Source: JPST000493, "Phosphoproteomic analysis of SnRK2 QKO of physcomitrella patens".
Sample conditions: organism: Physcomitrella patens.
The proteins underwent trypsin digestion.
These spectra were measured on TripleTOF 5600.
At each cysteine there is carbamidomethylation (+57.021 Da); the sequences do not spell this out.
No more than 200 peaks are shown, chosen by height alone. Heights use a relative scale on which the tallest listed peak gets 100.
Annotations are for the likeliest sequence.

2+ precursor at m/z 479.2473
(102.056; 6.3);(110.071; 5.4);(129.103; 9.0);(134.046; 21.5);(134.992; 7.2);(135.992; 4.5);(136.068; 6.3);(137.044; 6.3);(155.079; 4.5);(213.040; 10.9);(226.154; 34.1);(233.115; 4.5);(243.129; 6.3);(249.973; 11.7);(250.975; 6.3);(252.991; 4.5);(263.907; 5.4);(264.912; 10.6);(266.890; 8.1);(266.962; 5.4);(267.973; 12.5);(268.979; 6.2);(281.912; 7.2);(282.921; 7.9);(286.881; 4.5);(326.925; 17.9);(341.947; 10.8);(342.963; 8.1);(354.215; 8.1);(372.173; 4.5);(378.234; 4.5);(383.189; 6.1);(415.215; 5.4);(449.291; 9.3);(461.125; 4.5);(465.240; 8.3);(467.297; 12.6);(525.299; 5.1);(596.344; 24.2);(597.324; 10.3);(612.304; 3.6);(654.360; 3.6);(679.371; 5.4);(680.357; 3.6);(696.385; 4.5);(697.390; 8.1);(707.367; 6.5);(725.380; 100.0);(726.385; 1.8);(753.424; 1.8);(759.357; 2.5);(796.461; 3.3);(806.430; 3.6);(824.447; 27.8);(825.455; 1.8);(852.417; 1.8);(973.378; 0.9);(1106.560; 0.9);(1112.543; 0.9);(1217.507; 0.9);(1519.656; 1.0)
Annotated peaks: 102.056 imm. E, 134.046 y1, 226.154 int(PK), 233.115 y2, 354.215 b4, 415.215 y7++, 449.291 b5-H2O, 467.297 b5, 596.344 b6, 597.324 int(PKIEE), 697.390 a7, 707.367 b7-H2O, 725.380 b7, 726.385 b7 M+1, 796.461 a8, 806.430 b8-H2O, 824.447 b8, 825.455 b8 M+1
Leading candidate: AGPKIEEVD 0.99
Molecular formula: C41H68N10O16
Mass error: -1.5 ppm
Precursor neutral mass: 956.480 Da
Cleavage: one end was not made by the enzyme
Order not fixed by the main ion series: A1-G2, P3-K4